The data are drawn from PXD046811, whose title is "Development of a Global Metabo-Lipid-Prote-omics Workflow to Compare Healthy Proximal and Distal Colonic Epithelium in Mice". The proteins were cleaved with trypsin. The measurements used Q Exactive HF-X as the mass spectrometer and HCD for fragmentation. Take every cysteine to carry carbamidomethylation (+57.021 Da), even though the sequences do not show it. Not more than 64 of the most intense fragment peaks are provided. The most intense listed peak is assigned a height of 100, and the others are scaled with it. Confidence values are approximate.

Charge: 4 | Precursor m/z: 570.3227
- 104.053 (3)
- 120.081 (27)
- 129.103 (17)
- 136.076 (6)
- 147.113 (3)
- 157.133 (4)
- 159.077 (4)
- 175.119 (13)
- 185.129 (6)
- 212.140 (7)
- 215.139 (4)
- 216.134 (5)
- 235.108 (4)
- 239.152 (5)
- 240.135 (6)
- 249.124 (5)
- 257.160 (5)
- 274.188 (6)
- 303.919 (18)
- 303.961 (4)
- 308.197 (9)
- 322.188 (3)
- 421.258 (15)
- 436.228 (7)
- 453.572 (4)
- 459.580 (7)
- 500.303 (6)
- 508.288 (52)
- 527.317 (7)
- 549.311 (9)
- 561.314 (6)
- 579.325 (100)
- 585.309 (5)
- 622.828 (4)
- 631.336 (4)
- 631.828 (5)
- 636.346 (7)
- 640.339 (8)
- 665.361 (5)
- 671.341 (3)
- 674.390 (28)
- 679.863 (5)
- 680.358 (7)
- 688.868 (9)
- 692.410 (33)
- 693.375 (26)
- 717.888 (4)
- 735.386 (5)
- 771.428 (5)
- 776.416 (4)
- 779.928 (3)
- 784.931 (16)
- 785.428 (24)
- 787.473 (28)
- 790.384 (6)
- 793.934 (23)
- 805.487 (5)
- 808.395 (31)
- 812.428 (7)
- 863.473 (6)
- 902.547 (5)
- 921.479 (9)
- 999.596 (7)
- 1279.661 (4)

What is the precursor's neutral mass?
2277.262 Da; that is (m/z − 1.00728) times 4.

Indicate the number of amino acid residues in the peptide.
Residue count: 20.

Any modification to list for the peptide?
No, there is none to report.

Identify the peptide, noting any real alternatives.
QKMTLESFSKVPPLIASFVR - 99%

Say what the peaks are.
y1 +R 175.119, y2 +V 274.188, y3 +F 421.258, y4 +S 508.288, y5 +A 579.325, y6 +I 692.410, y7 +L 805.487, y8 +P 902.547, y9 +P 999.596, y9 2+ 500.303, b2 +QK 257.160, b11 1279.661, b11 2+ 640.339, b12 2+ +P 688.868, b12 3+ 459.580, b14 2+ +PL 793.934, y5-H2O 561.314, b2-H2O 239.152, b2-NH3 240.135, b5-NH3 585.309, b11-H2O 2+ 631.336, b11-NH3 2+ 631.828, b12-H2O 2+ 679.863, b12-NH3 2+ 680.358, b14-H2O 2+ 784.931, b14-NH3 2+ 785.428, int. IA-CO 157.133, int. AS 159.077, int. IA 185.129, int. TL 215.139, int. SK 216.134, int. SF 235.108, int. PPL 308.197, immonium M 104.053, immonium F 120.081

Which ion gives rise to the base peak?
Identity of m/z 579.325: y5 - the last 5 residues (ASFVR), charge 1+.

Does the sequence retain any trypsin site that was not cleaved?
n = 2; after K2 and K10.

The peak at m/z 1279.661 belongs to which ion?
Assignment for m/z 1279.661: b11, i.e. the first 11 residues (QKMTLESFSKV), charge 1+.

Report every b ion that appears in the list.
b2, b11, b12 and b14.